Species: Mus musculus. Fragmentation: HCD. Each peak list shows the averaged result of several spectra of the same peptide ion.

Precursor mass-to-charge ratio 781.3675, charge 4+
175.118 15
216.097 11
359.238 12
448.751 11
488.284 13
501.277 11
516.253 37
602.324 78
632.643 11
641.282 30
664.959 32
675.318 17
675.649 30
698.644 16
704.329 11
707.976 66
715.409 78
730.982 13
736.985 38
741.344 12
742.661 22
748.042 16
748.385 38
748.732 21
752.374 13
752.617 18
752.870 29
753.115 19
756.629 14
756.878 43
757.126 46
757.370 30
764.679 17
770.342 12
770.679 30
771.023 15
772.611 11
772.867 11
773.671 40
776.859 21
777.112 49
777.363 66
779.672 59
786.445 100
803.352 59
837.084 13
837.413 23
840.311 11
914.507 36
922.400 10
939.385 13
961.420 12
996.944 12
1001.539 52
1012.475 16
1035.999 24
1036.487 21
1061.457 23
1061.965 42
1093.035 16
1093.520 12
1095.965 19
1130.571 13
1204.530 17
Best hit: (itraq4)-TGGSS(ph)PEVLHRPFGC(cam)DAESQALNEAIR - 55%; (itraq4)-TGGS(ph)SPEVLHRPFGC(cam)DAESQALNEAIR - 30%; (itraq4)-T(ph)GGSSPEVLHRPFGC(cam)DAESQALNEAIR - 10%
Too few site-determining ions to place the modification firmly.
Protein: Tyrosine-protein kinase ABL2 (Abl2, Q4JIM5); Protein positions: 68-94; Organism: Mus musculus
Identified fragments under the best match: 175.118 is y1 | 216.097 is int. SQ | 359.238 is y3 | 448.751 is y8-H2O(2+) | 488.284 is y4 | 501.277 is y9(2+) | 516.253 is b5-H3PO4 | 602.324 is y5 | 641.282 is b16(3+) | 664.959 is b17(3+) | 707.976 is b18(3+) | 715.409 is y6 | 736.985 is b19(3+) | 756.878 is parent-H3PO4(4+) | 757.126 is parent-H3PO4(4+) M+1 | 757.370 is parent-H3PO4(4+) M+2 | 776.859 is parent-H2O(4+) | 777.112 is parent-NH3(4+) | 777.363 is parent-NH3(4+) M+1 | 779.672 is b20(3+) | 786.445 is y7 | 803.352 is b21(3+) | 837.084 is y22(3+) | 837.413 is y22(3+) M+1 | 840.311 is b7 | 914.507 is y8 | 939.385 is b8 | 961.420 is b16(2+) | 996.944 is b17(2+) | 1001.539 is y9 | 1012.475 is b18-H3PO4(2+) | 1035.999 is y18(2+) | 1036.487 is y18(2+) M+1 | 1061.457 is b18(2+) | 1061.965 is b18(2+) M+1 | 1095.965 is b19-H2O(2+) | 1130.571 is y10 | 1204.530 is b21(2+)